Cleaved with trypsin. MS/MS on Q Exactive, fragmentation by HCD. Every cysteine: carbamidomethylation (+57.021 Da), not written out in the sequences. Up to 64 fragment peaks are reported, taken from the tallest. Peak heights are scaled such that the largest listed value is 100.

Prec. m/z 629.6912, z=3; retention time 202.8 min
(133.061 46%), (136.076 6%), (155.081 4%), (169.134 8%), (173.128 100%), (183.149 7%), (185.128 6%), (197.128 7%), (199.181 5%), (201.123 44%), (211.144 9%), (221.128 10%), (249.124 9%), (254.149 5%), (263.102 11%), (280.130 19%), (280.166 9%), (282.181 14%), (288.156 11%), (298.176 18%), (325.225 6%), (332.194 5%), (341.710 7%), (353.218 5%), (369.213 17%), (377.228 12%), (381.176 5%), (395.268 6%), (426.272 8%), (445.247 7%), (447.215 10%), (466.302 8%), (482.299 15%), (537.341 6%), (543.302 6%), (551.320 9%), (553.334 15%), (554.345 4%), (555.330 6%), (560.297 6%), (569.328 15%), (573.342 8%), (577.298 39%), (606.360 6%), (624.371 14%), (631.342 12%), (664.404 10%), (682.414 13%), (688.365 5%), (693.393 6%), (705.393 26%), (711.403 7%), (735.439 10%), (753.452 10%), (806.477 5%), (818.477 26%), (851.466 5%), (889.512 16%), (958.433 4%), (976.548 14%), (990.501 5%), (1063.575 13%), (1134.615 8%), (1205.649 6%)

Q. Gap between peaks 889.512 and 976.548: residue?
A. The residue mass of serine (S) is 87.032, which matches the gap of 87.036.

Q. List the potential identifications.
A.
  TVSPLALAASSAIKPVTFN, 99%

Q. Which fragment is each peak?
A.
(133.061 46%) y1, (136.076 6%) n/a, (155.081 4%) n/a, (169.134 8%) int. PV-CO, (173.128 100%) a2, (183.149 7%) int. PL-CO, (185.128 6%) int. LA, (197.128 7%) int. PV, (199.181 5%) n/a, (201.123 44%) b2, (211.144 9%) int. PL, (221.128 10%) int. TF-CO, (249.124 9%) int. TF, (254.149 5%) n/a, (263.102 11%) y2-NH3, (280.130 19%) y2, (280.166 9%) int. SPL-H2O, (282.181 14%) int. PLA, (288.156 11%) b3, (298.176 18%) int. SPL, (325.225 6%) int. KPV, (332.194 5%) n/a, (341.710 7%) n/a, (353.218 5%) n/a, (369.213 17%) int. SPLA, (377.228 12%) n/a, (381.176 5%) y3, (395.268 6%) int. PLAL, (426.272 8%) int. KPVT, (445.247 7%) int. PVTF, (447.215 10%) n/a, (466.302 8%) int. PLALA, (482.299 15%) n/a, (537.341 6%) int. PLALAA, (543.302 6%) n/a, (551.320 9%) b6-H2O, (553.334 15%) n/a, (554.345 4%) n/a, (555.330 6%) n/a, (560.297 6%) n/a, (569.328 15%) b6, (573.342 8%) n/a, (577.298 39%) y5, (606.360 6%) n/a, (624.371 14%) n/a, (631.342 12%) n/a, (664.404 10%) b7-H2O, (682.414 13%) b7, (688.365 5%) y6-NH3, (693.393 6%) n/a, (705.393 26%) y6, (711.403 7%) n/a, (735.439 10%) b8-H2O, (753.452 10%) b8, (806.477 5%) b9-H2O, (818.477 26%) y7, (851.466 5%) n/a, (889.512 16%) y8, (958.433 4%) n/a, (976.548 14%) y9, (990.501 5%) n/a, (1063.575 13%) y10, (1134.615 8%) y11, (1205.649 6%) y12

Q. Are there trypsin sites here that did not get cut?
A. The peptide contains none.

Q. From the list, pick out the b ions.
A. b2, b3, b6, b7 and b8.

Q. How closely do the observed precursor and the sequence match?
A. Theoretical m/z 629.6910; mass error +0.2 ppm.

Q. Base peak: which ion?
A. The signal at m/z 173.128 corresponds to a2, namely the first 2 residues (TV), charge 1+, minus CO.